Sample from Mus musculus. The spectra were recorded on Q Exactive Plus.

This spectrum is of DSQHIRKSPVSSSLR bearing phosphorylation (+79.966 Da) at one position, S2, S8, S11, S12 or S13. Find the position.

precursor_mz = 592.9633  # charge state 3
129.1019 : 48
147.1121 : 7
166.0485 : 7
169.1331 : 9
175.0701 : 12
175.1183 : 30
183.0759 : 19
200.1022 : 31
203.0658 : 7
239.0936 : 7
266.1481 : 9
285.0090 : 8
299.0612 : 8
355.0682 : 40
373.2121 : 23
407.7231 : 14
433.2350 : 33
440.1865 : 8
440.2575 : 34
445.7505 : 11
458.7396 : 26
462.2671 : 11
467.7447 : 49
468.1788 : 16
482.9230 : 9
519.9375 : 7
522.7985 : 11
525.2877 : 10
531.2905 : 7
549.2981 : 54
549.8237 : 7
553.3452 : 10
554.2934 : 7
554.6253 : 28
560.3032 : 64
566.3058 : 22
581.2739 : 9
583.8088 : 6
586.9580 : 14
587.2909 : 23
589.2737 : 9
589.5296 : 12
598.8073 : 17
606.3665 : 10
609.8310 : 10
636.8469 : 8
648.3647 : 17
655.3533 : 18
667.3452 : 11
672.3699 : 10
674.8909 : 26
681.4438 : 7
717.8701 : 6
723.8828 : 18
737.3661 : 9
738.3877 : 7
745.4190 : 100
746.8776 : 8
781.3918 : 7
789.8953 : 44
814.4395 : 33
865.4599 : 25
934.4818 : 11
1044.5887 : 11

Result: site S8, DSQHIRKS(ph)PVSSSLR. Modification at S8 explains y7^2 at 373.2121, y5 at 549.2981 and y7 at 745.4190; modification at S11 does not. What is seen for y7^2 at 373.2121, y5 at 549.2981 and y7 at 745.4190 fits S8 and does not fit S12. It is S8, and not S13, that fits y7^2 at 373.2121, y5 at 549.2981 and y7 at 745.4190.

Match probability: 0.99
Assignments:
175.1183 → y1
462.2671 → y4
549.2981 → y5
648.3647 → y6
745.4190 → y7
373.2121 → y7^2
598.8073 → y10^2
655.3533 → y11^2
723.8828 → y12^2
482.9230 → y12^3
554.6253 → y14^3
203.0658 → b2
468.1788 → b4
581.2739 → b5
737.3661 → b6
865.4599 → b7
433.2350 → b7^2
531.2905 → y5-H2O
266.1481 → y5-H2O^2
814.4395 → y8-H3PO4
407.7231 → y8-H3PO4^2
549.8237 → y10-H3PO4^2
606.3665 → y11-H3PO4^2
674.8909 → y12-H3PO4^2
934.4818 → b8-H3PO4
467.7447 → b8-H3PO4^2
175.0701 → a2
440.1865 → a4
560.3032 → p-H3PO4^3
586.9580 → p-H2O^3
587.2909 → p-NH3^3